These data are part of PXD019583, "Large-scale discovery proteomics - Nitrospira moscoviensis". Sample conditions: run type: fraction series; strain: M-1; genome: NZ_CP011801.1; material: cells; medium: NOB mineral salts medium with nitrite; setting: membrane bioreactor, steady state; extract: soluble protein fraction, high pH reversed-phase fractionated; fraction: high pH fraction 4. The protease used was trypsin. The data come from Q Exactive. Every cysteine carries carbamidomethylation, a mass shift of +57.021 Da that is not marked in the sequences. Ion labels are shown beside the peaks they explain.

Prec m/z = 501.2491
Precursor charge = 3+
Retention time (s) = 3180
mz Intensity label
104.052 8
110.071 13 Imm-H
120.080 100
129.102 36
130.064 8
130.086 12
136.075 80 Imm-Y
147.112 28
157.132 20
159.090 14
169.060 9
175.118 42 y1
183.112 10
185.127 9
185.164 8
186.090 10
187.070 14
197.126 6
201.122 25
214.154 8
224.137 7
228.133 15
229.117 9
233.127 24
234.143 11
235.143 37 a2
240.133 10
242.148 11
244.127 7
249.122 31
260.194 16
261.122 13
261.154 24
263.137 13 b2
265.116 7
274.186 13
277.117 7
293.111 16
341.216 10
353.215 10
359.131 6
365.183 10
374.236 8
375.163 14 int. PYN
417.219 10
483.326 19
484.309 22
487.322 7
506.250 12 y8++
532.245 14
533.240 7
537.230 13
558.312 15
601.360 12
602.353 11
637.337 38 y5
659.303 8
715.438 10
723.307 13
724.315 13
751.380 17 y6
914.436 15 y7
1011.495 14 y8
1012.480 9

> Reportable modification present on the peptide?
Modifications to report: none.

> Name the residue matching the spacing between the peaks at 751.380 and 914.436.
The interval measures 163.056 and matches tyrosine (Y), residue mass 163.063.

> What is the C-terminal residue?
Arginine (R)

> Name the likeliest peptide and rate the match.
VYEVPYNPLHDR (prob. 0.99)

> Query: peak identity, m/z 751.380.
The signal at m/z 751.380 corresponds to y6, namely the last 6 residues (NPLHDR), charge 1+.

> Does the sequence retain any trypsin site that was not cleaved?
Zero missed sites.